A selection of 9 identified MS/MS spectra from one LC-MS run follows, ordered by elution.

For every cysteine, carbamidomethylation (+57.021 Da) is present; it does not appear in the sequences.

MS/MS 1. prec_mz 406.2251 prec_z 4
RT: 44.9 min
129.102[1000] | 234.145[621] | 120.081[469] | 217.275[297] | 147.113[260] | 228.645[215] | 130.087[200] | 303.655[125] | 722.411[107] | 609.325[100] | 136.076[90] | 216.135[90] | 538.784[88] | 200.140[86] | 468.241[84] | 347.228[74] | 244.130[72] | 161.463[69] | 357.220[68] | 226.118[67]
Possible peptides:
  AKDLTQDKIDFLSK (very likely, 90%)
Annotated peaks:
- y1-18, 129.102
- y2, 234.145
- imm F, 120.081
- y1, 147.113
- y1-17, 130.087
- y6, 722.411
- y5, 609.325
- y2-18, 216.135
- y9-17^2+, 538.784
- b2, 200.140
- y3, 347.228
- int. KD, 244.130

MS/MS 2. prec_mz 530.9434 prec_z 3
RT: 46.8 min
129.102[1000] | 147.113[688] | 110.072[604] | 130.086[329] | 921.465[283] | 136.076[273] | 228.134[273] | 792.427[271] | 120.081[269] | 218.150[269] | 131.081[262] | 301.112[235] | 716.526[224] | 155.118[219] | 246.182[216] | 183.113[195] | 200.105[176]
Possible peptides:
  LNDAQKEALQDFAK (very likely, 90%)
Annotated peaks:
- y1-18, 129.102
- y1, 147.113
- y1-17, 130.086
- y8, 921.465
- b2, 228.134
- y7, 792.427
- imm F, 120.081
- y2, 218.150
- int. NDA, 301.112
- y3^2+, 183.113
- int. AQ, 200.105

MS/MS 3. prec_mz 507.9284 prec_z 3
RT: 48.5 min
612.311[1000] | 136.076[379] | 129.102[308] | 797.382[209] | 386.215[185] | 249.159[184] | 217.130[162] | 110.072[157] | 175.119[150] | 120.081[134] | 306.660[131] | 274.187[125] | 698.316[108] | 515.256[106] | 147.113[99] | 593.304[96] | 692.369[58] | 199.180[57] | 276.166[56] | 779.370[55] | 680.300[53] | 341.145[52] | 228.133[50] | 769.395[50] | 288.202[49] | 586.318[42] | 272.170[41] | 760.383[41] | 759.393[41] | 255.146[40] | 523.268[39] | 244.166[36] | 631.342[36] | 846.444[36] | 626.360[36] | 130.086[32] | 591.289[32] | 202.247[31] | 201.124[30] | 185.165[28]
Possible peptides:
  KYFDGSVIPENPR (near certain, 99%)
Annotated peaks:
- y5, 612.311
- imm Y, 136.076
- b7, 797.382
- y3, 386.215
- y1, 175.119
- imm F, 120.081
- y5^2+, 306.660
- b6, 698.316
- y4, 515.256
- b7-18, 779.370
- b6-18, 680.300
- b6-17^2+, 341.145
- a7, 769.395
- y2, 272.170
- y2-17, 255.146

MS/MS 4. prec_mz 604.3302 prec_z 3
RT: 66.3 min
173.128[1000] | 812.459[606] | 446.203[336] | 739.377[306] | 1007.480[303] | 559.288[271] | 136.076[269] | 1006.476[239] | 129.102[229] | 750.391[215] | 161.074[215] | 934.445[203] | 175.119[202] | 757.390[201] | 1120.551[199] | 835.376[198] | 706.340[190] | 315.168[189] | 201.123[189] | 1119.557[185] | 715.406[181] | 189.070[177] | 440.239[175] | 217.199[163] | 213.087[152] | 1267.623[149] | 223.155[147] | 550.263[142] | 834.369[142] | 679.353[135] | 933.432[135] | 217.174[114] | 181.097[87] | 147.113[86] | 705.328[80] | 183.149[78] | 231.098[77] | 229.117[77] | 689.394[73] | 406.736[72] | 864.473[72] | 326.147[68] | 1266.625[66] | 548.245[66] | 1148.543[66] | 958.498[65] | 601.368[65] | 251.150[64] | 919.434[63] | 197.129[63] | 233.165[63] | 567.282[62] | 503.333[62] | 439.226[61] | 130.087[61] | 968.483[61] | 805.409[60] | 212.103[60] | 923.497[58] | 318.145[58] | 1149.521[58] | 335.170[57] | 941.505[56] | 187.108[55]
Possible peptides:
  IPGYQPTIEPNNLQVK (very likely, 90%)
Annotated peaks:
- y7, 812.459
- int. PGYQ, 446.203
- b7-18, 739.377
- b5, 559.288
- imm Y, 136.076
- y1-18, 129.102
- b7, 757.390
- y6, 715.406
- y1, 147.113
- a2, 183.149
- y7^2+, 406.736
- int. PNN, 326.147
- y5, 601.368
- y1-17, 130.087
- y8-18, 923.497
- int. PGY, 318.145
- y8, 941.505

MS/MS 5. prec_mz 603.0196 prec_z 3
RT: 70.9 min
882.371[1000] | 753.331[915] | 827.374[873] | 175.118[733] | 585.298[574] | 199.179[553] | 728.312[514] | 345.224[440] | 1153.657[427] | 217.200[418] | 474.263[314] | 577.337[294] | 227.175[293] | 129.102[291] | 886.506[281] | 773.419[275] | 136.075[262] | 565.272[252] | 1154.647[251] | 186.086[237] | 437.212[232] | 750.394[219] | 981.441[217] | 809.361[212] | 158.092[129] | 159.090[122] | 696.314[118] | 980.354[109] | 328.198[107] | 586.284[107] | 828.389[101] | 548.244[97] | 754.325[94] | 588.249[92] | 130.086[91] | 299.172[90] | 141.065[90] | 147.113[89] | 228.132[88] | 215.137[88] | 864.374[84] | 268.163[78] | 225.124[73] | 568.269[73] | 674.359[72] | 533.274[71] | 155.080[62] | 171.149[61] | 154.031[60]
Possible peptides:
  LLELNAPGIIVQNEKR (very likely, 90%)
Annotated peaks:
- y1, 175.118
- a2, 199.179
- y10, 1153.657
- y10^2+, 577.337
- b2, 227.175
- y7, 886.506
- y6, 773.419
- y1-17, 158.092
- int. LNA, 299.172
- int. PGI, 268.163
- y5, 674.359

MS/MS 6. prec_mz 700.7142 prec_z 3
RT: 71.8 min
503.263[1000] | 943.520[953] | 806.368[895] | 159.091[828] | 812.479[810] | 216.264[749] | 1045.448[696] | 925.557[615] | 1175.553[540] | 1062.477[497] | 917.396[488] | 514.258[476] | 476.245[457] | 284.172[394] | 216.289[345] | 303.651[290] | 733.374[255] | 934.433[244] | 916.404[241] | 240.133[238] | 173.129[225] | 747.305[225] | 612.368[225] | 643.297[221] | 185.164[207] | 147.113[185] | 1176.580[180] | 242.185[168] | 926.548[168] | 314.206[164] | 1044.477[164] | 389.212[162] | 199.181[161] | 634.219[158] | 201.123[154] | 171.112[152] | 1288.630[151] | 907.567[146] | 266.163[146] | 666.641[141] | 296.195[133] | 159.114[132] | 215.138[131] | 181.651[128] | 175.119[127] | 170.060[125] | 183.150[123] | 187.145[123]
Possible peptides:
  LKQEISLLLQQYETEHK (near certain, 99%)
Annotated peaks:
- y6, 806.368
- b7, 812.479
- y8-17, 1045.448
- b8, 925.557
- y9, 1175.553
- y8, 1062.477
- y7-17, 917.396
- y4, 514.258
- y2, 284.172
- y7, 934.433
- y7-18, 916.404
- int. IS-28, 173.129
- b5, 612.368
- y5, 643.297
- y1, 147.113
- b2, 242.185
- int. ISL, 314.206
- y8-18, 1044.477
- int. IS, 201.123
- y10, 1288.630
- b8-18, 907.567
- int. ISL-18, 296.195

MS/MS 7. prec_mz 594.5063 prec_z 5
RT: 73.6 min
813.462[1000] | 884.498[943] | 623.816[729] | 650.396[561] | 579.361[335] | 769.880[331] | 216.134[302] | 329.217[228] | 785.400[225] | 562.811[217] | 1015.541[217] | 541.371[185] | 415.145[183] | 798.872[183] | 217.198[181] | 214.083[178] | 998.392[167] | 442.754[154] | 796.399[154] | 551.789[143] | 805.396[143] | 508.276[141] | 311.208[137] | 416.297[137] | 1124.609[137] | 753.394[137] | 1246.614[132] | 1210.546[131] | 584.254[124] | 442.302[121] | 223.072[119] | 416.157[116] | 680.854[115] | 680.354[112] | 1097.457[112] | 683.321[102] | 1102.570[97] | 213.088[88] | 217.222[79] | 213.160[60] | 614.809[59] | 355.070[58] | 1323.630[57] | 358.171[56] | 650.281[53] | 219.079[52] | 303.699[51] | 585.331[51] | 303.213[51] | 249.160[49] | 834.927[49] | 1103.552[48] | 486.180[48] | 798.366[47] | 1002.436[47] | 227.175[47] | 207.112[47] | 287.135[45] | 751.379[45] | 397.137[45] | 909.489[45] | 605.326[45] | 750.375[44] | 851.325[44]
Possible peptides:
  SKILVFGHQNPDSDAIGSSMAYAYLKR (near certain, 99%)
Annotated peaks:
- y6, 813.462
- y7, 884.498
- y11^2+, 623.816
- y5, 650.396
- y4, 579.361
- b14^2+, 769.880
- b2, 216.134
- b3, 329.217
- b10^2+, 562.811
- y8, 1015.541
- b5, 541.371
- int. PDSD, 415.145
- y7^2+, 442.754
- b15-18^2+, 796.399
- y9^2+, 551.789
- b15^2+, 805.396
- y8^2+, 508.276
- b3-18, 311.208
- y3, 416.297
- b10, 1124.609
- y11, 1246.614
- b4, 442.302
- y12^2+ M+1, 680.854
- y12^2+, 680.354
- y9, 1102.570
- int. PD, 213.088
- int. LV, 213.160
- y11-18^2+, 614.809
- int. SM, 219.079
- y2, 303.213
- int. PDSDA, 486.180
- int. IL, 227.175

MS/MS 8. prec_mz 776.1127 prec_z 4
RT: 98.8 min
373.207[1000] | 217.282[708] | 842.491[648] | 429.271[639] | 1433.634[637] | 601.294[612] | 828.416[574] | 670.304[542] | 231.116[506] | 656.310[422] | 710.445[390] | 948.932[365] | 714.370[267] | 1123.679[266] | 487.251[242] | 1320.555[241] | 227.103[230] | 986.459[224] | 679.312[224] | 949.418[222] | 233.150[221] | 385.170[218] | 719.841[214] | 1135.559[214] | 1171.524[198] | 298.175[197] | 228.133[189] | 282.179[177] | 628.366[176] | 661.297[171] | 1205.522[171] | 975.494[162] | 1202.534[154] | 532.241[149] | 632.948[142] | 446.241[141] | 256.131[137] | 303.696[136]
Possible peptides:
  VMPGTEFFLGHSEHVLDDDFNLNNPEK (very likely, 90%)
Annotated peaks:
- y3, 373.207
- y12, 1433.634
- y5, 601.294
- y7, 828.416
- b2, 231.116
- y6, 714.370
- y4, 487.251
- y11, 1320.555
- int. PGTE, 385.170
- y10, 1205.522
- y8, 975.494
- int. PGTEF, 532.241

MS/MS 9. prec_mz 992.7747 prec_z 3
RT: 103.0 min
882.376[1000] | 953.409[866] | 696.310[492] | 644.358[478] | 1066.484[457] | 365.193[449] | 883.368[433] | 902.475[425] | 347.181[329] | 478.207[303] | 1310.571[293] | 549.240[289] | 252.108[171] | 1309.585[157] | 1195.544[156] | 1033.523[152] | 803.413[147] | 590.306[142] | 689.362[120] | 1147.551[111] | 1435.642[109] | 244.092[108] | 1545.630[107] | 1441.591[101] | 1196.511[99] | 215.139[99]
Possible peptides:
  HNLPQVNVMNDDGTMNELAGEFAGMDR with an M+1 precursor (very likely, 90%)
Annotated peaks:
- y8, 882.376
- y9, 953.409
- y6, 696.310
- y10, 1066.484
- b3, 365.193
- b8, 902.475
- b3-18, 347.181
- y4, 478.207
- y5, 549.240
- b2, 252.108
- y12, 1309.585
- y11, 1195.544
- b9, 1033.523
- b7, 803.413
- b5, 590.306
- b6, 689.362
- b10, 1147.551
- int. NE, 244.092

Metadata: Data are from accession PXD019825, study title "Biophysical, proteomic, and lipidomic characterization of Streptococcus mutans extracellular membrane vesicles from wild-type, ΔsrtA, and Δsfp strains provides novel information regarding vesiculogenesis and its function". The material is from Streptococcus mutans serotype C. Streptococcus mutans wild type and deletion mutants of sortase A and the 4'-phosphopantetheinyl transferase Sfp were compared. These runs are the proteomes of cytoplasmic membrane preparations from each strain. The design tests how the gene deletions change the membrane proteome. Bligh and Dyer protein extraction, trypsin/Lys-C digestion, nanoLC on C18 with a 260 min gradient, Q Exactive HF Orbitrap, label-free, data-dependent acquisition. Enzyme: trypsin. Measured on Q Exactive HF.